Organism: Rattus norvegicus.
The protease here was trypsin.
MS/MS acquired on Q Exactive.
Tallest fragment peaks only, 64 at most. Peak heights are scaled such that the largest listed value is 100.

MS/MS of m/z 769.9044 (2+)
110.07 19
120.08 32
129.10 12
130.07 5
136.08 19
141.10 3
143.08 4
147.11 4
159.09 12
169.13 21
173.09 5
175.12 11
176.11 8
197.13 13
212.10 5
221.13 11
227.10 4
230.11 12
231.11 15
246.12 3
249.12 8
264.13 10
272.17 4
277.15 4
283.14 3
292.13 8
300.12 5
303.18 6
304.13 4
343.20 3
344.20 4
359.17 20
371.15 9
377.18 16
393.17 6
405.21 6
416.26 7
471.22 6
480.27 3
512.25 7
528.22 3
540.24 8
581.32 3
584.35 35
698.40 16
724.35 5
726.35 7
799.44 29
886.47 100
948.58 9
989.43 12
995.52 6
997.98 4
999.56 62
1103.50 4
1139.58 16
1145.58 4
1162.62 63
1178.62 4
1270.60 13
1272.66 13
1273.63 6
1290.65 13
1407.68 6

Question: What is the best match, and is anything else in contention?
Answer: FTQYLSTNPALQR, probability 99%

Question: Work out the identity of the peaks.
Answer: 175.12 is y1; 303.18 is y2; 416.26 is y3; 584.35 is y5; 698.40 is y6; 799.44 is y7; 886.47 is y8; 999.56 is y9; 1162.62 is y10; 249.12 is b2; 377.18 is b3; 540.24 is b4; 1145.58 is y10-NH3; 1272.66 is y11-H2O; 231.11 is b2-H2O; 359.17 is b3-H2O; 221.13 is a2; 512.25 is a4; 212.10 is internal NP; 230.11 is internal TQ; 264.13 is internal QY-CO; 277.15 is internal YL; 292.13 is internal QY; 393.17 is internal TQY; 405.21 is internal QYL; 120.08 is imm F; 136.08 is imm Y